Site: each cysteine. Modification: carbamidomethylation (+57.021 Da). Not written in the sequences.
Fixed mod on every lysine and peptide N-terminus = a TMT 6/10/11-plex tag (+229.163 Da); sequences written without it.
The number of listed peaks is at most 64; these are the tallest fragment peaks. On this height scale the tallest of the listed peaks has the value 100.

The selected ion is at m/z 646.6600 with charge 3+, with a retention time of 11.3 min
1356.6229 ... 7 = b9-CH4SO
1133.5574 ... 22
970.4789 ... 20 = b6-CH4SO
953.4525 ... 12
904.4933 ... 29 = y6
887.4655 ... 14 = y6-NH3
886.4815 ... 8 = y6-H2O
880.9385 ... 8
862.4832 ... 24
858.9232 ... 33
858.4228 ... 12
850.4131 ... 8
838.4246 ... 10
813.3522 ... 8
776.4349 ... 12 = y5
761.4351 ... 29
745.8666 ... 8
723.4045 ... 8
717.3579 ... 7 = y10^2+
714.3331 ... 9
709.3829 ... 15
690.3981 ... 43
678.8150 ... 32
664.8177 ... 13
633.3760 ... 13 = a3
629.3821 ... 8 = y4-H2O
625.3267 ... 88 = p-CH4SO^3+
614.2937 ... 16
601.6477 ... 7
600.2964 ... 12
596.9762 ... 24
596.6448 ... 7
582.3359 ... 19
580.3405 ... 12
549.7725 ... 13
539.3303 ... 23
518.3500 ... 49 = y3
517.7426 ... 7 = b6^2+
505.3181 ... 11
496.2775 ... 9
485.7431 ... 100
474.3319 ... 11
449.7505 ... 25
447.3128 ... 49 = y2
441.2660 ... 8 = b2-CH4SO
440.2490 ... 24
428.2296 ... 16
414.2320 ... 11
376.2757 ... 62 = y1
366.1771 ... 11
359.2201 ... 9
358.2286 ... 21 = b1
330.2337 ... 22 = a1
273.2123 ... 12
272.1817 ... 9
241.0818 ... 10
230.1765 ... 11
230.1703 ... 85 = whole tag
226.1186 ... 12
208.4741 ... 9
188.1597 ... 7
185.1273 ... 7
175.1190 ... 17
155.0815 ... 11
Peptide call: QM(ox)REEDQEEAAK
ID confidence: 99%
Modified residues: oxidation on M2; Molecular formula: C73[13C]8H134N20[15N]2O30S; Explained intensity: 40%; Protein match: Ribosome biogenesis regulatory protein homolog (RRS1, Q15050); Organism: Homo sapiens; Neutral mass: 1936.958 Da; Order not fixed by the main ion series: R3-D6

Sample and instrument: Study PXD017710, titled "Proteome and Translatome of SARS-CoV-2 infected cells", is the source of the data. Material from Homo sapiens was analysed. Recorded for this sample: run type: fraction series; material: cells; fraction: 1. The protease used was trypsin. MS instrument: Q Exactive HF | fragmentation: HCD.